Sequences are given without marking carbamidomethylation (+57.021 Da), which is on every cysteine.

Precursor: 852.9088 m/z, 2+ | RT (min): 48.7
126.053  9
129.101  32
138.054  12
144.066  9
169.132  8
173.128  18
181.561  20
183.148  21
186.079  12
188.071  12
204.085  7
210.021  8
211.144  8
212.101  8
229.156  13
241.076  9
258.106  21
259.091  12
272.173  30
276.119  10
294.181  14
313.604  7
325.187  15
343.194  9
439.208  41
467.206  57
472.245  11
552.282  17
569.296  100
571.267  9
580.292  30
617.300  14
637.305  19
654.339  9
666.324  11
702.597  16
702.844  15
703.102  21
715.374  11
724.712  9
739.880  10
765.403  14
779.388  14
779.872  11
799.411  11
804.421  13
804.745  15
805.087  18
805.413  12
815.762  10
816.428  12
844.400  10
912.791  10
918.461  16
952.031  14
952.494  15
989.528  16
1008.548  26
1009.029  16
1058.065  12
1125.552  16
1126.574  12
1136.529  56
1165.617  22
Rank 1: (pyro)-QAFHLGKCPNPPVQE
How sure: confident, 99%
Modifications: cyclisation to pyroglutamate on the N-terminus | Molecular formula: C76H113N21O22S | Monoisotopic mass: 1703.8090 Da | Precursor error: -3.5 ppm | Bond coverage: 8 of 14 | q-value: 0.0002 | Protein match: Apolipoprotein D (APOD, P05090) | Protein's organism: Homo sapiens
Peak identities:
126.053  9 (?)
129.101  32 (?)
138.054  12 (?)
144.066  9 (?)
169.132  8 (?)
173.128  18 (?)
181.561  20 (?)
183.148  21 (?)
186.079  12 (?)
188.071  12 (?)
204.085  7 (?)
210.021  8 (?)
211.144  8 (?)
212.101  8 (?)
229.156  13 (?)
241.076  9 (?)
258.106  21 (y2-H2O)
259.091  12 (y2-NH3)
272.173  30 (?)
276.119  10 (y2)
294.181  14 (internal PPV)
313.604  7 (?)
325.187  15 (internal PVQ)
343.194  9 (?)
439.208  41 (a4)
467.206  57 (b4)
472.245  11 (y4)
552.282  17 (?)
569.296  100 (y5)
571.267  9 (?)
580.292  30 (b5)
617.300  14 (b11++)
637.305  19 (b6)
654.339  9 (?)
666.324  11 (?)
702.597  16 (?)
702.844  15 (?)
703.102  21 (?)
715.374  11 (?)
724.712  9 (?)
739.880  10 (?)
765.403  14 (b7)
779.388  14 (b14++)
779.872  11 (?)
799.411  11 (?)
804.421  13 (?)
804.745  15 (?)
805.087  18 (?)
805.413  12 (?)
815.762  10 (?)
816.428  12 (?)
844.400  10 (prec-NH3++)
912.791  10 (?)
918.461  16 (?)
952.031  14 (?)
952.494  15 (?)
989.528  16 (?)
1008.548  26 (?)
1009.029  16 (?)
1058.065  12 (?)
1125.552  16 (y10)
1126.574  12 (?)
1136.529  56 (b10)
1165.617  22 (?)

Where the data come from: The sample was prepared from Homo sapiens. Tear proteins reduced (DTT) and alkylated (IAA), passed through 10 kDa filter; filtrate peptides desalted on Strata-X SPE; nanoLC on Ultimate3000 with Orbitrap Eclipse, HCD-product-dependent ETD/EThcD; Byonic search. Sample details: material: tear fluid; extract: endogenous peptides (10 kDa filtrate). Protease: none. Instrument = Orbitrap Eclipse; fragmentation = HCD.